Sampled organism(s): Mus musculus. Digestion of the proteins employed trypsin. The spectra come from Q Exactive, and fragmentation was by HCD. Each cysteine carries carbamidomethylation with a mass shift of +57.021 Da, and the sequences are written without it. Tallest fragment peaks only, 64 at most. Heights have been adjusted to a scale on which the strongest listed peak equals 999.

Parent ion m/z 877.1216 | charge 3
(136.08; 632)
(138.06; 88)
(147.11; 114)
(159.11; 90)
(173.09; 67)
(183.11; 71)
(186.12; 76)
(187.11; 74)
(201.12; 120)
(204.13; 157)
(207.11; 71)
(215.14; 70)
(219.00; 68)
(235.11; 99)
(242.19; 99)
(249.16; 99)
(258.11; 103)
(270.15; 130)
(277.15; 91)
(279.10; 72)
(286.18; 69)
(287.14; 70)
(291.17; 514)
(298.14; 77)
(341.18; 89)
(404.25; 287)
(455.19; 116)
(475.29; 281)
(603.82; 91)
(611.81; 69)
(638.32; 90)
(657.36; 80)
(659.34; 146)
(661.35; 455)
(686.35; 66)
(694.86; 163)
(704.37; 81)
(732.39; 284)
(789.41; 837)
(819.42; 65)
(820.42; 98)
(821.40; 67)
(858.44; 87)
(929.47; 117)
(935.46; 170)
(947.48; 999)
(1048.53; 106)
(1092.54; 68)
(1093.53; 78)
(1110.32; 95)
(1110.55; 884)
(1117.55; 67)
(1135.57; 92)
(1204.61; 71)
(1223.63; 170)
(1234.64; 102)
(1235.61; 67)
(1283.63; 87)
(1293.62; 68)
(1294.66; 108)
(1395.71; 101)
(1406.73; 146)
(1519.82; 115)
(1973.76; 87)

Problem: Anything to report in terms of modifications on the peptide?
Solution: Negative.

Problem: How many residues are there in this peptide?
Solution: 26 residues long.

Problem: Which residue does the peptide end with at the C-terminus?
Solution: K, that is, lysine.

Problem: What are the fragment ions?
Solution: [(147.11, "y1"), (204.13, "y2"), (291.17, "y3"), (404.25, "y4"), (475.29, "y5"), (661.35, "y7"), (732.39, "y8"), (789.41, "y9"), (947.48, "y11"), (1110.55, "y12"), (1223.63, "y13"), (1294.66, "y14"), (1395.71, "y15"), (242.19, "b2"), (657.36, "b6"), (820.42, "b7"), (935.46, "b8"), (1048.53, "b9"), (1135.57, "b10"), (1234.64, "b11"), (1406.73, "b13"), (1519.82, "b14"), (186.12, "y2-18"), (187.11, "y2-17"), (858.44, "y10-18"), (929.47, "y11-18"), (1092.54, "y12-18"), (1093.53, "y12-17"), (1117.55, "b10-18"), (659.34, "b12-18^2"), (694.86, "b13-18^2"), (1204.61, "b24-18^2"), (173.09, "int. TA"), (183.11, "int. LS-18"), (201.12, "int. LS"), (207.11, "int. YA-28"), (235.11, "int. YA"), (249.16, "int. LY-28"), (258.11, "int. AGE"), (277.15, "int. LY"), (279.10, "int. YD"), (286.18, "int. TAL"), (287.14, "int. GTQ"), (136.08, "imm Y")]

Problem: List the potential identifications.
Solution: LKEGTQYDLSVTALYASGAGEALSGK [0.99]

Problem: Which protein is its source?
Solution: Collagen alpha-1(XII) chain (Col12a1, Q60847), residues 873 to 898.